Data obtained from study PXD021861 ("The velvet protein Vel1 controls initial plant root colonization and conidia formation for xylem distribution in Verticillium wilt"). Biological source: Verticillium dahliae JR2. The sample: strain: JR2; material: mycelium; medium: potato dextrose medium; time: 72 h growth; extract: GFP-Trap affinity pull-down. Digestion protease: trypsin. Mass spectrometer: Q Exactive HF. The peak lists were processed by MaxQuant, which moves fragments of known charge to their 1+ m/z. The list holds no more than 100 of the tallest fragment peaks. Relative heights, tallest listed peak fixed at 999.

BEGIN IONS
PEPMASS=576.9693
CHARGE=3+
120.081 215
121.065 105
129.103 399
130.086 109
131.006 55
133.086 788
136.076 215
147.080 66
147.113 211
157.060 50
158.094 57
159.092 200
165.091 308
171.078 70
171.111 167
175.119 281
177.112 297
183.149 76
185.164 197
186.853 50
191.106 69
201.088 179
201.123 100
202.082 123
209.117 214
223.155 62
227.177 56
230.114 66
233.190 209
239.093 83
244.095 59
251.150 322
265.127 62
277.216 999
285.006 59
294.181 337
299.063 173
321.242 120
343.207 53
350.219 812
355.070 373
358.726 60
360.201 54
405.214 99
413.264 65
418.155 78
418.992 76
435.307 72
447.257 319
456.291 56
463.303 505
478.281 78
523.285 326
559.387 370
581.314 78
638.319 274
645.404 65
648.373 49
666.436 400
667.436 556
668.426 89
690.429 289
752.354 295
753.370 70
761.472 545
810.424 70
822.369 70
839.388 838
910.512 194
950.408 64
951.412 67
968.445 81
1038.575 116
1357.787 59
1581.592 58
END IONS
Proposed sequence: LVHLINAESNDTQFK
Confidence: 0.99
PTMs: none
Elemental formula: C76H121N21O25
Theoretical neutral mass: 1727.8842 Da
Intensity explained: 38%
Backbone bonds with an ion: 10 of 14
Neutral mass: 1727.886 Da
Marked peaks: 120.081 -> Imm-F | 129.103 -> y1-18 | 130.086 -> y1-17 | 147.113 -> y1 | 185.164 -> a2 | 294.181 -> y2 | 350.219 -> b3 | 405.214 -> y3-17 | 418.155 -> internal SNDT | 435.307 -> a4 | 463.303 -> b4 | 523.285 -> y4 | 638.319 -> y5 | 690.429 -> b6 | 752.354 -> y6 | 761.472 -> b7 | 822.369 -> y7-17 | 839.388 -> y7 | 951.412 -> y8-17